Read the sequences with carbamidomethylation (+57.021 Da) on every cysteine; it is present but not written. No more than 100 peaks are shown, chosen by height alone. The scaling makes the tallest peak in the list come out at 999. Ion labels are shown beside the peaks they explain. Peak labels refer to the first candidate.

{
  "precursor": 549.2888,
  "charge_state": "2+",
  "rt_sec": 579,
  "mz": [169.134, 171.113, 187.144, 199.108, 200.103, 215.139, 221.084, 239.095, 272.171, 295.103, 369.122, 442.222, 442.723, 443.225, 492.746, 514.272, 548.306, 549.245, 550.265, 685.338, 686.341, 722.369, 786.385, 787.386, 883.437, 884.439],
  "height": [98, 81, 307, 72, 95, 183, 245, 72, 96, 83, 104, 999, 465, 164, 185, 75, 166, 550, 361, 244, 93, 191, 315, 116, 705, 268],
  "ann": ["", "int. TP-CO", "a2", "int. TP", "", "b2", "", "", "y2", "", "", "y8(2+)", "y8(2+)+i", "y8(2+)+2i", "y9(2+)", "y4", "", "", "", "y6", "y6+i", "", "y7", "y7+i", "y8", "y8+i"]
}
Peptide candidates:
1. ITPTGNQNPR - confident
Error: +0.5 ppm
Bond coverage: 6 of 9
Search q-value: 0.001
Residues the ladder does not order: G5-N6, Q7-N8, P9-R10

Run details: Metaproteomic analysis of biological traces recovered from historical garments to identify proteins from humans, microbes and other organisms. Thirteen textile samples were analysed. Digestion of the proteins employed trypsin. Mass spectrometer used: Orbitrap Astral.